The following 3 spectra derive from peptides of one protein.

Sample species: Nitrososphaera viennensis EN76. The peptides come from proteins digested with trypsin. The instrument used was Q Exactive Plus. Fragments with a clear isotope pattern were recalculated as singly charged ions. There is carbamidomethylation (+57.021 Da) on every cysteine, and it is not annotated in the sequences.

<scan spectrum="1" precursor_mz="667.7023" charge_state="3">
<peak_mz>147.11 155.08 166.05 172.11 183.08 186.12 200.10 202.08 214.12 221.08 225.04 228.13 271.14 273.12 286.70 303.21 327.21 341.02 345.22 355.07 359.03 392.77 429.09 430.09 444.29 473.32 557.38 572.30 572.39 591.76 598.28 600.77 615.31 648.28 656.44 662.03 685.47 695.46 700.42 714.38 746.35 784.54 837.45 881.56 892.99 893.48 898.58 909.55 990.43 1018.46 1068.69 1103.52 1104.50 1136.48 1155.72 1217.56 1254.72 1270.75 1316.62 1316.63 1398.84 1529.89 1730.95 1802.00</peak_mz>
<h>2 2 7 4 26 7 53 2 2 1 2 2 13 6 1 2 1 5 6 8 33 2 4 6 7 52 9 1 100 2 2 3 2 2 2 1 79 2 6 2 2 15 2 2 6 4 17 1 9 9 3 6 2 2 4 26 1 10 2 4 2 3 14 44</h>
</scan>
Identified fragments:
mz,ion
147.11,y1
172.11,a2
183.08,b2-NH3
186.12,NV-CO internal
200.10,b2
202.08,SN internal
214.12,NV internal
228.13,LN internal
271.14,b3
273.12,ASN internal
286.70,y5++
303.21,y2
392.77,y7++
473.32,y4
572.39,y5
600.77,b12-NH3++
662.03,precursor-NH3+++
685.47,y6
784.54,y7
881.56,y8-NH3
892.99,y17-NH3++
898.58,y8
990.43,b10
1068.69,y10
1103.52,b11
1155.72,y11
1217.56,b12
1270.75,y12
1316.63,b13
1398.84,y13
1529.89,y14
1730.95,y16
1802.00,y17
Proposed sequence: AQASNMKDSGLNVIVGLRK
How sure: 99%

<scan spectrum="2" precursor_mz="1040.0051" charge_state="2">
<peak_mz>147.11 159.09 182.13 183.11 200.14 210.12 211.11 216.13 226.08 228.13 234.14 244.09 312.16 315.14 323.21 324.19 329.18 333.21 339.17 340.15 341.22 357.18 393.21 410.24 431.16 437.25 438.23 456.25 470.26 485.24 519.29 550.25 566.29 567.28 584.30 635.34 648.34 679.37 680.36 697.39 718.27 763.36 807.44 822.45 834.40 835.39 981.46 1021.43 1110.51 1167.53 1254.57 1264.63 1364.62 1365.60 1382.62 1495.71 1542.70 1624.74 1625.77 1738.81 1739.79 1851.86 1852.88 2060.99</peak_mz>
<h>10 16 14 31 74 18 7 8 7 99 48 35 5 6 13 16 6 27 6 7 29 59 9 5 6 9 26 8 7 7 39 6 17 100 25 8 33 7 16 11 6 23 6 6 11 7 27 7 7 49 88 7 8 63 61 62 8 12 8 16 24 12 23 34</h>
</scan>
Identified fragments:
mz,ion
147.11,y1
159.09,Imm-W
200.14,a2
210.12,b2-H2O
211.11,b2-NH3
216.13,y2-H2O
226.08,NE-H2O internal
228.13,b2
234.14,y2
244.09,NE internal
323.21,b3-H2O
324.19,b3-NH3
329.18,IQS internal
333.21,y3
339.17,LNE-H2O internal
341.22,b3
357.18,LNE internal
431.16,DEW internal
437.25,b4-H2O
438.23,b4-NH3
456.25,VLNE internal
470.26,LNEI internal
485.24,NEIQ internal
519.29,y4
566.29,b5-H2O
567.28,b5-NH3
584.30,b5
648.34,y5
679.37,b6-H2O
680.36,b6-NH3
697.39,b6
763.36,y6
807.44,b7-H2O
834.40,y7
981.46,y8
1110.51,y9
1167.53,y10
1254.57,y11
1364.62,y12-H2O
1365.60,y12-NH3
1382.62,y12
1495.71,y13
1542.70,b14-H2O
1624.74,y14
1851.86,y16
1852.88,y16 isotope
Proposed sequence: QVLNEIQSGEFADEWVSK
How sure: 99%

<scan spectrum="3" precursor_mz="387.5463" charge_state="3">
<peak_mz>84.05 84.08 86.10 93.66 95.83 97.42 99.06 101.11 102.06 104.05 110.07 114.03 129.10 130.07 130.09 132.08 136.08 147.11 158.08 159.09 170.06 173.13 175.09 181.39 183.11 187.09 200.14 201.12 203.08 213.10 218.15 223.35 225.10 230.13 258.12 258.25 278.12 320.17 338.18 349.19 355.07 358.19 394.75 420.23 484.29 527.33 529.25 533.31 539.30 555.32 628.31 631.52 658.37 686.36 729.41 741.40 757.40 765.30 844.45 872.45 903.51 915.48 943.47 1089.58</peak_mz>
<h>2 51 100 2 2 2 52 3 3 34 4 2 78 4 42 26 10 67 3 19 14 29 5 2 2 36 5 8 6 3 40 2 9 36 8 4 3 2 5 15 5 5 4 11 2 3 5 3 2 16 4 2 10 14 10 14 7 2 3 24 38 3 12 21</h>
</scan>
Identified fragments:
mz,ion
84.08,Imm-K-NH3
86.10,Imm-L/I
101.11,Imm-K
104.05,Imm-M
129.10,y1-H2O
130.09,y1-NH3
147.11,y1
159.09,Imm-W
175.09,AM-CO internal
200.14,y2-H2O
201.12,y2-NH3
203.08,AM internal
218.15,y2
230.13,a2
258.12,b2
349.19,y3
394.75,y7++
420.23,y4
484.29,DRVL internal
529.25,b4
533.31,y5
628.31,b5
741.40,b6
903.51,y8
915.48,a8
943.47,b8
1089.58,y9
Proposed sequence: AWDRVLAMAK
How sure: 99%

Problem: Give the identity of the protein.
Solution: Ketol-acid reductoisomerase (NADP(+)) (ilvC, A0A060HPS6).

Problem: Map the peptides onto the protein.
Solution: AQASNMKDSGLNVIVGLRK (32-50), AWDRVLAMAK (162-171), QVLNEIQSGEFADEWVSK (278-295).

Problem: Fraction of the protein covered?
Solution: Residue count: 47 covered of 333 total (14%).